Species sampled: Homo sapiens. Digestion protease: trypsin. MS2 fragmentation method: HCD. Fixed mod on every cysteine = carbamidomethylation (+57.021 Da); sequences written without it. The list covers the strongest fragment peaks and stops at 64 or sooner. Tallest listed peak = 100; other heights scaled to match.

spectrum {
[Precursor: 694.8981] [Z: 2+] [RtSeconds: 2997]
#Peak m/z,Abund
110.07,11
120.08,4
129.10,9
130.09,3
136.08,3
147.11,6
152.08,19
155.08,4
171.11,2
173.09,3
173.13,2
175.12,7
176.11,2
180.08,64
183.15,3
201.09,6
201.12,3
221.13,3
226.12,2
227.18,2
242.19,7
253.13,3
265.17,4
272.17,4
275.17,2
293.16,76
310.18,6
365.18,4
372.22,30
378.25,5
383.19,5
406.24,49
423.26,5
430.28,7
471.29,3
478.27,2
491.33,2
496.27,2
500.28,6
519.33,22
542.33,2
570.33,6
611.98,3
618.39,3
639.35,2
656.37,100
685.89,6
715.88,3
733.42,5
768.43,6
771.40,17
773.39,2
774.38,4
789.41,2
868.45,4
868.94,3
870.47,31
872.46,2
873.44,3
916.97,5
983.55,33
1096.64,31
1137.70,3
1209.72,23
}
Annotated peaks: 175.12 is y1, 430.28 is y4, 656.37 is y6, 771.40 is y7, 870.47 is y8, 983.55 is y9, 1096.64 is y10, 1209.72 is y11, 180.08 is b1, 293.16 is b2, 406.24 is b3, 519.33 is b4, 618.39 is b5, 733.42 is b6, 639.35 is y6-NH3, 152.08 is a1, 265.17 is a2, 378.25 is a3, 491.33 is a4, 685.89 is p-H2O(2+), 227.18 is int. LL, 383.19 is int. PEGV, 110.07 is imm(H)
Peptide: (+42.01)-HLLLVDPEGVVR
Assignment confidence: 0.99
Lower-ranked matches: -
Mods: acetylation on the N-terminus | Chemical formula: C63H105N17O18 | Mass error: -0.5 ppm | Cleavages seen: 8 of 11 | Precursor neutral mass: 1387.782 Da | Stretches of unproven order: P7-E8, G9-V11